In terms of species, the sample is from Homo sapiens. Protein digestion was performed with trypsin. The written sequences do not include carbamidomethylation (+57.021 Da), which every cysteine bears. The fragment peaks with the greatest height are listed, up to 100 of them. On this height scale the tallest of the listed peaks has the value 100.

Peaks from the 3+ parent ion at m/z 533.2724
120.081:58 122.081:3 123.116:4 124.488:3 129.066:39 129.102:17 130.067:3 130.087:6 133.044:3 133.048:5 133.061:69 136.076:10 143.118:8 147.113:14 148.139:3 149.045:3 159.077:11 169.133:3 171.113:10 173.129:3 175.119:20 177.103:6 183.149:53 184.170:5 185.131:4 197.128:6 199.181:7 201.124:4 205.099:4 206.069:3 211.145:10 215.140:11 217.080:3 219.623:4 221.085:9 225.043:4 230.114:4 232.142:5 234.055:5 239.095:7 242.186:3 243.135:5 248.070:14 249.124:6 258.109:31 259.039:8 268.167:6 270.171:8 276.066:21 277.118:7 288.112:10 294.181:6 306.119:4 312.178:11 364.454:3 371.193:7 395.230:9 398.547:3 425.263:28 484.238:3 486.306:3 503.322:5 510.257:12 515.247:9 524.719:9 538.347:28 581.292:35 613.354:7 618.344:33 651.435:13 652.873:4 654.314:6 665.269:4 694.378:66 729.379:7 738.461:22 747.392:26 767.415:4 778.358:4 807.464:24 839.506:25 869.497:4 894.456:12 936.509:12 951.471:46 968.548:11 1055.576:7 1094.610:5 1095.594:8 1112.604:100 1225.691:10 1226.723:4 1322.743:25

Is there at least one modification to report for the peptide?
No, none.

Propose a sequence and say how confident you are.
{"DCPIGSETSLIIHR": "99%"}

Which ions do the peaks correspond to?
133.044,immonium C(cam)
175.119,y1
248.070,a2
268.167,int PIG
276.066,b2
312.178,y2
425.263,y3
484.238,int PIGSE
538.347,y4
613.354,y11^2
651.435,y5
652.873,y12-H2O^2
738.461,y6
839.506,y7
968.548,y8
1055.576,y9
1094.610,y10-H2O
1095.594,y10-NH3
1112.604,y10
1225.691,y11
1322.743,y12
Apparently also in the isolation window: GAEILADTFK, charge 2, m/z 532.79; its peaks: b2 129.066, y1 147.113, b3 258.109, y2 294.181, b4 371.193, y3 395.230, y4 510.257, y5 581.292, y6 694.378, y7 807.464, y8 936.509